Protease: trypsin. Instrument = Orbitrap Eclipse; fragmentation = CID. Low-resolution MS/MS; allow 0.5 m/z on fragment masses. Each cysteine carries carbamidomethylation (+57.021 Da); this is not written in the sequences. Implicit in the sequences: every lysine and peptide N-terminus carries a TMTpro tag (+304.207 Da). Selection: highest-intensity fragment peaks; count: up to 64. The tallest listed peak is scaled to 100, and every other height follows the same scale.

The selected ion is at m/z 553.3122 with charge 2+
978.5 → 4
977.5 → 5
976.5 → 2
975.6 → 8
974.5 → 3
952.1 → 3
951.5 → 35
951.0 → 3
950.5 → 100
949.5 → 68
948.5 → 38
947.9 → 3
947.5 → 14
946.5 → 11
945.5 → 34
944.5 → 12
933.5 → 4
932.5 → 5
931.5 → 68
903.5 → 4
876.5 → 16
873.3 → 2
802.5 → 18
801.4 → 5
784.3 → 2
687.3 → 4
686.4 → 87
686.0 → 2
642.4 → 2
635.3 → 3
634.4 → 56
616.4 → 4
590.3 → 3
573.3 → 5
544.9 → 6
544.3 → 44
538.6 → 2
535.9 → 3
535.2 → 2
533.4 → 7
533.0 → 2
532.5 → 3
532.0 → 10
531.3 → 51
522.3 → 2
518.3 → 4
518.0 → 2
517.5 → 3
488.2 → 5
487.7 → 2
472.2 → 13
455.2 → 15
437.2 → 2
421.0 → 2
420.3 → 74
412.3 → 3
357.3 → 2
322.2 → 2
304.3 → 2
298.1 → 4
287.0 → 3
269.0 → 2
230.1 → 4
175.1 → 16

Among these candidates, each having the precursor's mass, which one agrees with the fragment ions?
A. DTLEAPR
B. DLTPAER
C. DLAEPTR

B, sequence DLTPAER.

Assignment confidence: secure, 99%
Peaks accounted for: 175.1: y1; 304.3: y2; 357.3: y3-H2O; 420.3: b1; 455.2: y4-NH3; 472.2: y4; 533.4: b2; 544.3: precursor-H2O++; 573.3: y5; 616.4: b3-H2O; 634.4: b3; 635.3: b3 isotope; 686.4: y6; 687.3: y6 isotope; 802.5: b5; 903.5: a6; 931.5: b6; 932.5: b6 isotope